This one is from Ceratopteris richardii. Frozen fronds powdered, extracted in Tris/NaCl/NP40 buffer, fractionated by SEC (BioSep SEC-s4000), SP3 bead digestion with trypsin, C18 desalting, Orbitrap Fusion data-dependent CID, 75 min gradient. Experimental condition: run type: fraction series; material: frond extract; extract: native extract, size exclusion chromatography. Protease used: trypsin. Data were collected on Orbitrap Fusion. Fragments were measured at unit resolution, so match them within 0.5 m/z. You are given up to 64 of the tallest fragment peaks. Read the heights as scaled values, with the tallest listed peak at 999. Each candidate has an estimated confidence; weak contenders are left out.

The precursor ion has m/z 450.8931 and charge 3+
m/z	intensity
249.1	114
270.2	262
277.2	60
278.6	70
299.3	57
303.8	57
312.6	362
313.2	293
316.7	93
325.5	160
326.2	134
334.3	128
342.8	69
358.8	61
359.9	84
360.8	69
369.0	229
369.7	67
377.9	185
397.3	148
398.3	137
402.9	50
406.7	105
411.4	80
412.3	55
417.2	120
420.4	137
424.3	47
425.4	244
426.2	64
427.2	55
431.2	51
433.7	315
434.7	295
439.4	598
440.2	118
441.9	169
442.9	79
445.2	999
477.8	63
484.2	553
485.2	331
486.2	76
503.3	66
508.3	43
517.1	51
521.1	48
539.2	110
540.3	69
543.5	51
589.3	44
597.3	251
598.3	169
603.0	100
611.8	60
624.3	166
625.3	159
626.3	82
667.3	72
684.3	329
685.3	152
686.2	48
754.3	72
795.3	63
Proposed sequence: KHASDQSLSSYK
Probability: 99%
Modifications: none; Calculated monoisotopic mass: 1349.6575 Da; Precursor mass error: -0.1 ppm; Explained intensity: 41%; Cleavages seen: 7 of 11; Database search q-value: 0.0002; Source protein: 14-3-3 domain-containing protein (KP509_31G032200, A0A8T2QWU1); Organism: Ceratopteris richardii; Observed mass: 1349.657 Da
Identified fragments:
- 397.3: y3
- 484.2: y4
- 597.3: y5
- 684.3: y6
- 342.8: y6++
- 406.7: y7++
- 611.8: y11++
- 424.3: b4
- 539.2: b5
- 270.2: b5++
- 667.3: b6
- 754.3: b7
- 377.9: b7++
- 477.8: b9++
- 249.1: b2-NH3
- 425.4: b8-H2O++
- 603.0: b11++ or y11-H2O++
- 445.2: precursor-H2O+++
- 685.3: y6 iso1